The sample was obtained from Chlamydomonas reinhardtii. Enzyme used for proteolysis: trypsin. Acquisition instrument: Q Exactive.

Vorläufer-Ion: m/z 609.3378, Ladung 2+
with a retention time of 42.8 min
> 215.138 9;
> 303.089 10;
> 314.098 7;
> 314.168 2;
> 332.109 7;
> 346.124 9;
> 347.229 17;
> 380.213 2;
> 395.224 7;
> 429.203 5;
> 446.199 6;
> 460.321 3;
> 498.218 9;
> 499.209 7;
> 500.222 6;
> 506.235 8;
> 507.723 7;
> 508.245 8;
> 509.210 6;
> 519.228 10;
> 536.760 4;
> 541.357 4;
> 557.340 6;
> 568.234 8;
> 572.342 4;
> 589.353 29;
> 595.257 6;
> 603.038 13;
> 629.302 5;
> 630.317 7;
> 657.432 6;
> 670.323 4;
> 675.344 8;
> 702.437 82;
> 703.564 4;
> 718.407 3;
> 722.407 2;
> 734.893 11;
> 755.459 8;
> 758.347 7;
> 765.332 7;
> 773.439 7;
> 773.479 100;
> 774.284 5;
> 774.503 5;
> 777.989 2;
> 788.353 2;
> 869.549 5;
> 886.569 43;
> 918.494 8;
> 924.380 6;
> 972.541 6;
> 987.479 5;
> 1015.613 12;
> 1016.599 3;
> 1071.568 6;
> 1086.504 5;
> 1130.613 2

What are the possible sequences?
SDELALEILSK 0.99

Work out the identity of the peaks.
y7 773.479
y6 702.437
y8 886.569
y5 589.353
y3 347.229
y9 1015.613
b5-H2O 498.218
y7-H2O 755.459
b3-H2O 314.098
b3 332.109
b7 758.347
b10 1071.568
b6 629.302
y8-NH3 869.549
y4 460.321
y10 1130.613

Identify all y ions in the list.
y3, y4, y5, y6, y7, y8, y9 and y10.